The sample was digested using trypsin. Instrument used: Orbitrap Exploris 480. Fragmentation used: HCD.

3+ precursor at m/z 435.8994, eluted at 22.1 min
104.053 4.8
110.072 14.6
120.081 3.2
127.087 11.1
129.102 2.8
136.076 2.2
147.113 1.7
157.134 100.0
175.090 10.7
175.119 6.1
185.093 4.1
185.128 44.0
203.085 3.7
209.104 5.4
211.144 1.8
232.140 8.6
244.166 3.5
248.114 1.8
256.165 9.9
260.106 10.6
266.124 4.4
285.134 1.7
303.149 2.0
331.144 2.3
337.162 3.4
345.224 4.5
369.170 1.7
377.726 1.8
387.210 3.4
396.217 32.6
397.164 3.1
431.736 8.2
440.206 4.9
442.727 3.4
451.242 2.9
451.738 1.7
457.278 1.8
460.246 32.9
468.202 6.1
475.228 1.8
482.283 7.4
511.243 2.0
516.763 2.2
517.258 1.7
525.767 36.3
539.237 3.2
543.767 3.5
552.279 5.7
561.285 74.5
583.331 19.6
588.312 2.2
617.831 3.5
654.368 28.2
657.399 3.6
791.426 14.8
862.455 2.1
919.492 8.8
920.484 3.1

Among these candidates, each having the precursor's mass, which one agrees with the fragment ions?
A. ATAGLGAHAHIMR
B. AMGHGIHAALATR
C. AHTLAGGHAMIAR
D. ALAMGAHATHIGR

Final answer: D, ALAMGAHATHIGR.

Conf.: 0.99
Ion assignments: 104.053: M immonium | 110.072: H immonium | 157.134: a2 | 175.090: internal AM-CO | 175.119: y1 | 185.128: b2 | 203.085: internal AM | 209.104: internal AH | 232.140: y2 | 256.165: b3 | 260.106: internal AMG | 266.124: internal GAH | 331.144: internal AMGA | 337.162: internal GAHA | 345.224: y3 | 387.210: b4 | 396.217: y7++ | 397.164: internal MGAH | 431.736: y8++ | 451.242: y9-H2O++ | 451.738: y9-NH3++ | 460.246: y9++ | 482.283: y4 | 516.763: y10-H2O++ | 517.258: y10-NH3++ | 525.767: y10++ | 552.279: y11-H2O++ | 561.285: y11++ | 583.331: y5 | 617.831: y12++ | 654.368: y6 | 791.426: y7 | 919.492: y9